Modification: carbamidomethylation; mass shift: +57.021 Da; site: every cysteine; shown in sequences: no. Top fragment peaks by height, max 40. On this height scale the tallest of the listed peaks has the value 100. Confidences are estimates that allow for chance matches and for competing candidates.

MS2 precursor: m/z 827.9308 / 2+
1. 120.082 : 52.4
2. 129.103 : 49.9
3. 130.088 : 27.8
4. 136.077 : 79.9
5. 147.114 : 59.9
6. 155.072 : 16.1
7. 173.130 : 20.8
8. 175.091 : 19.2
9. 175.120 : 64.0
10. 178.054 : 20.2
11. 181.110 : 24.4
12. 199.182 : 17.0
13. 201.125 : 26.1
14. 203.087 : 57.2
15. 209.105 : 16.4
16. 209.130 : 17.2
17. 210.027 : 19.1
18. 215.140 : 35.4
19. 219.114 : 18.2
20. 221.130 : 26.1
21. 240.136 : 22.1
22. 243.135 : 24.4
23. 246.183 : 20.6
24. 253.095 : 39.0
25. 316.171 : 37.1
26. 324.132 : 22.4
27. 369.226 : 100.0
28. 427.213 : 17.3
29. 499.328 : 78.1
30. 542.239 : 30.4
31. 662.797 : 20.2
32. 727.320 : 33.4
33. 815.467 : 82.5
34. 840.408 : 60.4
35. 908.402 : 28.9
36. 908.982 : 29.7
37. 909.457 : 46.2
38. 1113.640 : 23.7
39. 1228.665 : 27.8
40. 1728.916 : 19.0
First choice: AFAHDAGGLPSGTGGLVK - strong
PTMs: none
Precursor mass error: -0.3 ppm
Backbone bonds with an ion: 7 of 17
Organism: Homo sapiens
Measured neutral mass: 1653.847 Da
Order taken from the database: A1-F2, A3-H4, A6-G8, P10-L16
Marked peaks:
147.114 y(1)
246.183 y(2)
815.467 y(9)
1113.640 y(13)
1228.665 y(14)
219.114 b(2)
427.213 b(4)
542.239 b(5)
727.320 b(8)
840.408 b(9)
129.103 y(1)-H2O
130.088 y(1)-NH3
324.132 int. AHD
120.082 F immonium

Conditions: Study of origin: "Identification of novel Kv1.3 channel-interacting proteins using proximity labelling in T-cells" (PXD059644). The biological material was derived from Homo sapiens. Sample details: strain: Jurkat clone E6-1; material: cells; medium: RPMI-1640 with 10% FBS. The proteins had been digested by trypsin. Acquisition was done on Q Exactive. Fragments with a clear isotope pattern were recalculated as singly charged ions.